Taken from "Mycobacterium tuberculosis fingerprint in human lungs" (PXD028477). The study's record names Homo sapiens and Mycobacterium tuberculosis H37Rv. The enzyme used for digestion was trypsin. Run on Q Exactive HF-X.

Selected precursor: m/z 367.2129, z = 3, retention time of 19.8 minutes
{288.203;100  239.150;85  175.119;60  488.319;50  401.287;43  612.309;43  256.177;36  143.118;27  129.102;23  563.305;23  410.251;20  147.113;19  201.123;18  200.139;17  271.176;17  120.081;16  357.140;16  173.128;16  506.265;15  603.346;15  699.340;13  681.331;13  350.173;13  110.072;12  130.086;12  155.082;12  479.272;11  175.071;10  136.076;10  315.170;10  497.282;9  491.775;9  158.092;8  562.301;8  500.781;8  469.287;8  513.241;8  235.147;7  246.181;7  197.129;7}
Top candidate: VRPGSDSLLR
Confidence in the match: confident, 99%
Runners-up: none
Modifications: none
Chemical formula: C46H82N16O15
Monoisotopic mass: 1098.6146 Da
Bond coverage: 8 of 9
From protein: Chaperone protein DnaJ 2 (dnaJ2, P9WNV7)
Protein positions: 112-121
Protein's organism: Mycobacterium tuberculosis
Observed mass: 1098.617 Da
Fragment ions: 175.119 [y1], 288.203 [y2], 401.287 [y3], 488.319 [y4], 603.346 [y5], 500.781 [y9^2+], 256.177 [b2], 410.251 [b4], 497.282 [b5], 612.309 [b6], 699.340 [b7], 350.173 [b7^2+], 158.092 [y1-NH3], 271.176 [y2-NH3], 491.775 [y9-H2O^2+], 239.150 [b2-NH3], 120.081 [b2-NH3^2+], 479.272 [b5-H2O], 681.331 [b7-H2O], 469.287 [a5], 155.082 [PG internal], 173.128 [SL-CO internal], 201.123 [SL internal], 357.140 [PGSD internal]